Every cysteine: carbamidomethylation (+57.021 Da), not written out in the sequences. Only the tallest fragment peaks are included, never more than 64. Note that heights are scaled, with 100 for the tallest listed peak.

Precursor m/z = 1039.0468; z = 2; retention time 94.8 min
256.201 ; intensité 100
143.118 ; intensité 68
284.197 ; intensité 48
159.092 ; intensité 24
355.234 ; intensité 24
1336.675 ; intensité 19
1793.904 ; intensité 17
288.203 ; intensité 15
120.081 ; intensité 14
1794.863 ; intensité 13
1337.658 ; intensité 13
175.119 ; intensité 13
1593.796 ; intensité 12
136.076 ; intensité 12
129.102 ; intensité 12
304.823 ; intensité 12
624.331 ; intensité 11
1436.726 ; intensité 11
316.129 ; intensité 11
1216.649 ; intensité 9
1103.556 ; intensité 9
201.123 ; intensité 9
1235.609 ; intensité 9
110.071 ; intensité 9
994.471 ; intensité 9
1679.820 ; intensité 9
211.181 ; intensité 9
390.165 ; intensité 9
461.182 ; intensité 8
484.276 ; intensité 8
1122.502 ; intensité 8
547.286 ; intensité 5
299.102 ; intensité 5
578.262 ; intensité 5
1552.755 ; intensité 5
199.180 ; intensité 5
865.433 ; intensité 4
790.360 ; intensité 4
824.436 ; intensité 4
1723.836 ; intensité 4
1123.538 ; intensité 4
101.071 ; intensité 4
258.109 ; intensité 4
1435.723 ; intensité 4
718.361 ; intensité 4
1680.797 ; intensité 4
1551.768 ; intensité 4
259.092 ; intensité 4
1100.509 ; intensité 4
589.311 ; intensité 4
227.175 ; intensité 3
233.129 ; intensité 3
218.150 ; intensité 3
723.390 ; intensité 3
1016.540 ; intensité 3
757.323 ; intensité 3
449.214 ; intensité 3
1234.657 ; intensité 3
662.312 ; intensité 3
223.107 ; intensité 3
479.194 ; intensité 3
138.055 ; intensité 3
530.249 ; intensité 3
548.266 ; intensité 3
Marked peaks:
175.119,y1
547.286,y5
662.312,y6
790.360,y7
1016.540,y9
1103.556,y10
1216.649,y11
1436.726,y13
1551.768,y14
1680.797,y15
1793.904,y16
227.175,b2
284.197,b3
530.249,y5-NH3
624.331,b6-NH3
199.180,a2
256.201,a3
355.234,internal LLQ
101.071,Q immonium
136.076,Y immonium
Proposed sequence: LIGIQ[Deamidated]DGYLSLLQDSGEVR, 0.85 / LIGIQDGYLSLLQDSGEVR isolated at M+1, 0.15
A deamidated peptide is hard to tell from a heavier isotope of the unmodified one.
Mods: deamidation on Q5
Formula: C91H149N23O32
Calculated mass: 2076.0739 Da
Precursor error: +2.5 ppm
Explained intensity: 43%
Protein: Eukaryotic translation initiation factor 5A-1 (EIF5A, P63241)
Protein positions: 91-109
Protein's organism: Homo sapiens
Residues whose order the peaks leave open: G7-Y8, S15-V18

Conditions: Species sampled: Homo sapiens. The peptide ions were fragmented by HCD.